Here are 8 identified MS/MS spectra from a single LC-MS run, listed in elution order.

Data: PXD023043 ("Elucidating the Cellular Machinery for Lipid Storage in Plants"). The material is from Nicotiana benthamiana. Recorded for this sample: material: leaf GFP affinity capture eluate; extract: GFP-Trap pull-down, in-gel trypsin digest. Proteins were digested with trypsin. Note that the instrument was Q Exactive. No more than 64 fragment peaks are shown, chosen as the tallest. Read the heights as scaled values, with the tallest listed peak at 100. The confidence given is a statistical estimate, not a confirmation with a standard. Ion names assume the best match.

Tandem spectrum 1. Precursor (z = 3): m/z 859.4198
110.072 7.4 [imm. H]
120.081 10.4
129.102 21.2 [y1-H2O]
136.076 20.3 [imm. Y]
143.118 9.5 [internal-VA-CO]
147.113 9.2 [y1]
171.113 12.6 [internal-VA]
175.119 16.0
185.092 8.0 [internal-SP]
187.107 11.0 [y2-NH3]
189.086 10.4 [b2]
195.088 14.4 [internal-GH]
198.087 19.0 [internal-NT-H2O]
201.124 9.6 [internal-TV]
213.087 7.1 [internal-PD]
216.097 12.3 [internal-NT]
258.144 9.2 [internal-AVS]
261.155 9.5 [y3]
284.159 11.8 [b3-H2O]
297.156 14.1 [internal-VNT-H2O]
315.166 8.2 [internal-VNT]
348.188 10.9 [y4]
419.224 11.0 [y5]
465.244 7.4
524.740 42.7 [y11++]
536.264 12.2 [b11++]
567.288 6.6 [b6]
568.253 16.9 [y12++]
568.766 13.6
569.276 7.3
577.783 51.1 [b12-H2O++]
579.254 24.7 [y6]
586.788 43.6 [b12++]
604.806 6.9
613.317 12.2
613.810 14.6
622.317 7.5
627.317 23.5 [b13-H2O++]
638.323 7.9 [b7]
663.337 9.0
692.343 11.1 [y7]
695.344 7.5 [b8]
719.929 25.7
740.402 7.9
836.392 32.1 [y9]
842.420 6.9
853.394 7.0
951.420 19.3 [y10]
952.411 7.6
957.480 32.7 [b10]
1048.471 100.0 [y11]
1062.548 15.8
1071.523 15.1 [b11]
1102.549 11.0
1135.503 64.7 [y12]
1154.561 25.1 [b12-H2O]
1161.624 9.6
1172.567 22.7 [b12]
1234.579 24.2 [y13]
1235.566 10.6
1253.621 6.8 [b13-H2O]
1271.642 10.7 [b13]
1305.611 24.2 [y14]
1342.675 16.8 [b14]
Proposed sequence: STLAGHAGYVNTVAVSPDGSLC(cam)ASGGK
Probability: 99%
Formula: C108H174N32O39S
Share of listed intensity explained: 81%

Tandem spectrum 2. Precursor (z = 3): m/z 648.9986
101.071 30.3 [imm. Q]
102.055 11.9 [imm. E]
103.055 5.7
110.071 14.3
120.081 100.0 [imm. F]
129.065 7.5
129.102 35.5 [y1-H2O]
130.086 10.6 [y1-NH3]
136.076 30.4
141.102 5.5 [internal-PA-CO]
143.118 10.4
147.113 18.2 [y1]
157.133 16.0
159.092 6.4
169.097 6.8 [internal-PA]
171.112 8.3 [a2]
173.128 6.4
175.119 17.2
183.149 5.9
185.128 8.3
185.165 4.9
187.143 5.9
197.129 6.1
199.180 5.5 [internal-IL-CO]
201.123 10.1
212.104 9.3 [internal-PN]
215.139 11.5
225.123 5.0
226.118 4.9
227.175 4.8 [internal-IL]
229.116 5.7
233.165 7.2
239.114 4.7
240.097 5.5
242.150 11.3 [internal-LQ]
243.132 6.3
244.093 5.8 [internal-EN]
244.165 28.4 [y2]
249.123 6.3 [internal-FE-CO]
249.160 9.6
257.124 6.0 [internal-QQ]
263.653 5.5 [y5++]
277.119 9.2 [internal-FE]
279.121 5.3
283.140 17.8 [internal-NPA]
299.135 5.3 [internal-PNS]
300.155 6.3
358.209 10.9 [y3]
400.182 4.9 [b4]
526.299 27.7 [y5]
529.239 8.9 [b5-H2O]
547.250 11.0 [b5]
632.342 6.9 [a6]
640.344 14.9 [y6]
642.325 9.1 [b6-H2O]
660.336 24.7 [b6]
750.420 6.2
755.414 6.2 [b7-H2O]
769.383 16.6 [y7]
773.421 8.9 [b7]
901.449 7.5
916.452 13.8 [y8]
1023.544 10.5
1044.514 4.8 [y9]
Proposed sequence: TPNSFILQQFENPANPK
Probability: 99%
Formula: C88H133N23O27
Share of listed intensity explained: 67%

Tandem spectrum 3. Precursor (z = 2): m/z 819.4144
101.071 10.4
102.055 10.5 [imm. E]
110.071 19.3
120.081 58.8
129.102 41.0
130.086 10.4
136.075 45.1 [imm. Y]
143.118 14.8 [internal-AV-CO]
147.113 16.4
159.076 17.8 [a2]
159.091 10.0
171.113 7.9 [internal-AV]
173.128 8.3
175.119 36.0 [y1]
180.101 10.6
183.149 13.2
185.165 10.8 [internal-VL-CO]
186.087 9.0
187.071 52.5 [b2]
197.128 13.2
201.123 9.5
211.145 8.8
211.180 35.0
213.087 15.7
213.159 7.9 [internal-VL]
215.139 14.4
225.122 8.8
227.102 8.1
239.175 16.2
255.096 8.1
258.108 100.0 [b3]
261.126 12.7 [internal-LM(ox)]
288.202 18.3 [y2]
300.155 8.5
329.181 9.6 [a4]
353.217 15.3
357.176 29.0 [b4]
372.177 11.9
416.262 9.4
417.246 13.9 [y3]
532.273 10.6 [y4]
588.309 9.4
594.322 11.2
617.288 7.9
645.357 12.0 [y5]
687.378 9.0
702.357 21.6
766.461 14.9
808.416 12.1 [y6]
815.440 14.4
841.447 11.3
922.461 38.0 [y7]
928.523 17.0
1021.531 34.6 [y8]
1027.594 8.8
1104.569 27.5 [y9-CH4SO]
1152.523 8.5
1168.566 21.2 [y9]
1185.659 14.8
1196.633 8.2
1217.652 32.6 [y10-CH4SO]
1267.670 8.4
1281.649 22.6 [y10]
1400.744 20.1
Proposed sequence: DAAVLM(ox)VNYIDEIR
Probability: 99%
Formula: C71H116N18O24S
Share of listed intensity explained: 51%

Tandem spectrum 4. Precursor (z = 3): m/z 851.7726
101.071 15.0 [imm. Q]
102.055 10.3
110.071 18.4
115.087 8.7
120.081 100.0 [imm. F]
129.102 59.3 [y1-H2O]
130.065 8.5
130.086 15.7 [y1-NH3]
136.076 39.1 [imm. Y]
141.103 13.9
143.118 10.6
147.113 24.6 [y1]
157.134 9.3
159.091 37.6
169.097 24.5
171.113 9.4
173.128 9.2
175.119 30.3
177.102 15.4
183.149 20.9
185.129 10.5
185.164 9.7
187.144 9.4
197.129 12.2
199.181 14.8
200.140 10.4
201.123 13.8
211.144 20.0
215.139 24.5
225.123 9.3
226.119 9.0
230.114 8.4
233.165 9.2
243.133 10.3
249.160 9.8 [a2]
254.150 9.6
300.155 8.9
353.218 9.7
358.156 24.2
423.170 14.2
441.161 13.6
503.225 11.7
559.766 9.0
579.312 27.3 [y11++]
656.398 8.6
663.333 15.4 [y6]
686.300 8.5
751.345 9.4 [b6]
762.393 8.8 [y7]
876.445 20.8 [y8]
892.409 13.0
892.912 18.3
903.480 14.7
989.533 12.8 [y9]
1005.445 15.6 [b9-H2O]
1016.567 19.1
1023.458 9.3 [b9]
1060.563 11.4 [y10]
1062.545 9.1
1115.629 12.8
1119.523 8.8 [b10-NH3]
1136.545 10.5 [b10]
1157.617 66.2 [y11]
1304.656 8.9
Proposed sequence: LYQM(ox)QANGTLLFPAINVNDSVTK
Probability: 90%
Formula: C113H181N29O36S
Share of listed intensity explained: 44%

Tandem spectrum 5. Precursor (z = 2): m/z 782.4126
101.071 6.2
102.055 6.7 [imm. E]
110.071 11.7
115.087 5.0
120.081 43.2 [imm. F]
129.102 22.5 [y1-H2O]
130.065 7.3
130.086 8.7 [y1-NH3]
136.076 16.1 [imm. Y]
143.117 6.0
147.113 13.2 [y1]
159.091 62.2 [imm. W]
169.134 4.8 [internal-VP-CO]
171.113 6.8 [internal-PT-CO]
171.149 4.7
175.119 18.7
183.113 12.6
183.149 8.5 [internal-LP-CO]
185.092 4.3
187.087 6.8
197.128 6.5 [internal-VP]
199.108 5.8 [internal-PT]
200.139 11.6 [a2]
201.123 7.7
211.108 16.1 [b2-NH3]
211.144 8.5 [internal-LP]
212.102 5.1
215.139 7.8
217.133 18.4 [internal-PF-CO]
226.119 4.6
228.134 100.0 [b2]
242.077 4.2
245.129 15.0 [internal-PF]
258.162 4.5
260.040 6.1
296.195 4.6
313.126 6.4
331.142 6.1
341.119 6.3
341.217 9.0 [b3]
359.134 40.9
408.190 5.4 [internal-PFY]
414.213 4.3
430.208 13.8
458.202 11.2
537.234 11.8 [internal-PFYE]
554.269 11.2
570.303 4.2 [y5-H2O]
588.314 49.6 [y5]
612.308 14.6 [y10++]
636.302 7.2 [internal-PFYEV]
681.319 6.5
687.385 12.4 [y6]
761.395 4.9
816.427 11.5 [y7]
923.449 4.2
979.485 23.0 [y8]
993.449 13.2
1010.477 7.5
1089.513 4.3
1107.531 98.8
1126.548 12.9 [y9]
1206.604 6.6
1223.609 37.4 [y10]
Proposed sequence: LNLPFYEVPTGWK
Probability: 99%
Formula: C77H110N16O19
Share of listed intensity explained: 61%

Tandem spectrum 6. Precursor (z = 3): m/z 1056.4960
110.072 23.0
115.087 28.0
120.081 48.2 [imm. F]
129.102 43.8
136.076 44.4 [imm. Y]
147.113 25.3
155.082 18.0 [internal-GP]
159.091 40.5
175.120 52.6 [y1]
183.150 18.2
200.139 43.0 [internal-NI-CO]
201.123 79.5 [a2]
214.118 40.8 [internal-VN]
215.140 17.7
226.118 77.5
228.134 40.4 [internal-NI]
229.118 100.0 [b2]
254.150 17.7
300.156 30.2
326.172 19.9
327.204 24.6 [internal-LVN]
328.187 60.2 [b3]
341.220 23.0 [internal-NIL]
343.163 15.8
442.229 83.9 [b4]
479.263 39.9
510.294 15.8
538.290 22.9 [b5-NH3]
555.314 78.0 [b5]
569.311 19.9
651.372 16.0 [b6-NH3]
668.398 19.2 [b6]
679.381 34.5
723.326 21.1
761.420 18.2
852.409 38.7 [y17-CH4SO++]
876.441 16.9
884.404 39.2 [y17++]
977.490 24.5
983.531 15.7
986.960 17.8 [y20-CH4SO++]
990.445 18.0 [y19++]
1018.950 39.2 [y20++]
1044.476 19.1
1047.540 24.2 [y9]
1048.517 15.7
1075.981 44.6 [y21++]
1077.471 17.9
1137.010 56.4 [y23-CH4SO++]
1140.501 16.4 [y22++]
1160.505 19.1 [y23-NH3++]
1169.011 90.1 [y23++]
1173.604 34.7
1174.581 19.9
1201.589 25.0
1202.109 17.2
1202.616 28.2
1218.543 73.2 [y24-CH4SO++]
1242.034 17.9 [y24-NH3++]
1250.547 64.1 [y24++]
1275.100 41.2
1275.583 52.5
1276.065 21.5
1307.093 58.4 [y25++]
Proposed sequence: DLVNILYGENGPDFGAASDGDGDRNM(ox)ILGR
Probability: 90%
Formula: C133H207N39O49S
Share of listed intensity explained: 62%

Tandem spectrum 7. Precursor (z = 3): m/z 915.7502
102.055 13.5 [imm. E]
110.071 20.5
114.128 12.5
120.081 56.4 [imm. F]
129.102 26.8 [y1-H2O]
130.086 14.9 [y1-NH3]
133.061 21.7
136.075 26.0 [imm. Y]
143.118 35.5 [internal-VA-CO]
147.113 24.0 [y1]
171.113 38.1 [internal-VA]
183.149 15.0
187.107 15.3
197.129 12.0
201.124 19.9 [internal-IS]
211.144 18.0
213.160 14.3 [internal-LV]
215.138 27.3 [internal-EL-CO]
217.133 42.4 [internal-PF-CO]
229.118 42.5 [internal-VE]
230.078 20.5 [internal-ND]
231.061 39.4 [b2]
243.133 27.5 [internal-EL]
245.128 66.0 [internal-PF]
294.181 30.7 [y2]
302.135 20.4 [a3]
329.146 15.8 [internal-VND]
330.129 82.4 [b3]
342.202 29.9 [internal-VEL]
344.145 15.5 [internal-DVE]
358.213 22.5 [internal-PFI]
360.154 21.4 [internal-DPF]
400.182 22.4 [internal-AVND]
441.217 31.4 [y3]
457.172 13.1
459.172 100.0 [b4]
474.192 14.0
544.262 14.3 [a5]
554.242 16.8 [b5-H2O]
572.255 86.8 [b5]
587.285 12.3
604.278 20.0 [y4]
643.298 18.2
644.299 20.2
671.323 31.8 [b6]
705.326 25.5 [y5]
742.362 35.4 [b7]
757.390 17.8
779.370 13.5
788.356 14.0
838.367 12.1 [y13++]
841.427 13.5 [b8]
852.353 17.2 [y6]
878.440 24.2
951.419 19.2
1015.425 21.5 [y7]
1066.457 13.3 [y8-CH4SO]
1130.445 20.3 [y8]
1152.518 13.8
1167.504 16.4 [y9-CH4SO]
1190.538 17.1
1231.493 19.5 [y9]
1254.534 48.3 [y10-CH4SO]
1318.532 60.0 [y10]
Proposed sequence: DDVELVAVNDPFISTDYM(ox)TYM(ox)FK
Probability: 99%
Formula: C123H181N25O42S2
Share of listed intensity explained: 82%

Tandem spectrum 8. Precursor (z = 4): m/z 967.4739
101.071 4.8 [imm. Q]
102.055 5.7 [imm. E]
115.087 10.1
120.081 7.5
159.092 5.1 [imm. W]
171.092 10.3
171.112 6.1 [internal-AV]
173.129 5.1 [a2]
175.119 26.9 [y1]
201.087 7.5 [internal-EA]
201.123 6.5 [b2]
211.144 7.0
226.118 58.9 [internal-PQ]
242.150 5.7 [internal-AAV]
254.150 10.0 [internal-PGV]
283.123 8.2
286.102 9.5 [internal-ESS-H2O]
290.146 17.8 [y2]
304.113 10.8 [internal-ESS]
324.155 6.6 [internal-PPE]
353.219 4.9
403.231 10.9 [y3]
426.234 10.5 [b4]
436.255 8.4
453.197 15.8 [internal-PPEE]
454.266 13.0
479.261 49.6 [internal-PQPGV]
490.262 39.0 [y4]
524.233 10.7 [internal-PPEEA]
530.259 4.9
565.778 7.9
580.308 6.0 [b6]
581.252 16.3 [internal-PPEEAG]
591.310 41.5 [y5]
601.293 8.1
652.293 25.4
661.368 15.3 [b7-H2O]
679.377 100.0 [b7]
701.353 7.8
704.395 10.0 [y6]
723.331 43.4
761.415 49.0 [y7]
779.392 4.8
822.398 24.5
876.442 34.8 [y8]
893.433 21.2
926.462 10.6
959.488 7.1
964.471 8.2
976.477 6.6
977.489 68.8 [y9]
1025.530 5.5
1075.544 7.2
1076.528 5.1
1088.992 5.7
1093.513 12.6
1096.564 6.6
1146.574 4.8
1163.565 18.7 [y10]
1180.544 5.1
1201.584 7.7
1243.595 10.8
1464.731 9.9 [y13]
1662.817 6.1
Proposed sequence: VTPQPGVPPEEAGAAVAAESSTGIWTTVWTDGLTSLDR
Probability: 90%
Formula: C170H264N44O59
Share of listed intensity explained: 68%